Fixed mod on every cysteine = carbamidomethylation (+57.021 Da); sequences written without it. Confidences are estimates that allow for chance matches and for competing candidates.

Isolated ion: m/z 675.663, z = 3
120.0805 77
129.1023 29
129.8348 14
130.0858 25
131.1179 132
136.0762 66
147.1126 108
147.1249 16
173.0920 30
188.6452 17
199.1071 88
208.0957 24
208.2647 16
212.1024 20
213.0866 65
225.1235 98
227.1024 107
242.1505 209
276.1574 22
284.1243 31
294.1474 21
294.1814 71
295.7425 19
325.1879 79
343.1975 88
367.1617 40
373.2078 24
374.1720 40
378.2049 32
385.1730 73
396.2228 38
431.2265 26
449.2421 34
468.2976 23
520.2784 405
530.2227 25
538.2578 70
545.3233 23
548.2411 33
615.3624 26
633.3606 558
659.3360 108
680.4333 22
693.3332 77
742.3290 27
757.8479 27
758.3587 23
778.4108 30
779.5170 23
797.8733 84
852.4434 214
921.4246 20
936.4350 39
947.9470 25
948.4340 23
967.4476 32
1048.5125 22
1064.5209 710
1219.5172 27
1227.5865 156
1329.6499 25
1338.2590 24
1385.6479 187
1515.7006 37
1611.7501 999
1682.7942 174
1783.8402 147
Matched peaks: y1 (147.1126) | y2 (294.1814) | y7 (852.4434) | y9 (1064.5209) | y10 (1227.5865) | y12 (1385.6479) | y12^2+ (693.3332) | y13^2+ (757.8479) | y14 (1611.7501) | y15 (1682.7942) | y16 (1783.8402) | b2 (242.1505) | b3 (343.1975) | y1-H2O (129.1023) | y1-NH3 (130.0858) | y14-NH3^2+ (797.8733) | y17-NH3^2+ (947.9470) | b2-NH3 (225.1235) | b3-H2O (325.1879) | b4-H2O (396.2228) | int(TA) (173.0920) | int(PE-CO) (199.1071) | int(PN(deam)) (213.0866) | int(PE) (227.1024) | int(PEG) (284.1243) | int(PEGT) (385.1730) | Imm-F (120.0805) | Imm-Y (136.0762)
Candidates, best first: {"LQTAPEGTYPN(deam)GMRDVFK": "secure, 98%"}
Modifications: deamidation on N11
Chemical formula: C89H137N23O29S
Theoretical neutral mass: 2023.9673 Da
Measured neutral mass: 2023.967 Da
Order not fixed by the main ion series: L1-Q2, G7-T8, P10-N11, G12-V16

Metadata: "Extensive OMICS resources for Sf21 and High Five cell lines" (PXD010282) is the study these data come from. Species listed for the study: Spodoptera frugiperda and Trichoplusia ni. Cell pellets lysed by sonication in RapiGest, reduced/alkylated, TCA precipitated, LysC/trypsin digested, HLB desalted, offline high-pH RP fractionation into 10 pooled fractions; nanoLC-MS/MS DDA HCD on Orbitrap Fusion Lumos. Sample conditions: strain: High Five; material: cells; extract: tryptic peptides, high pH reversed-phase prefractionated; method: MaxQuant Andromeda peak list, HCD FTMS. The digestion used trypsin. Multiply charged fragments may be listed at their singly charged m/z, since the data were charge-deconvoluted.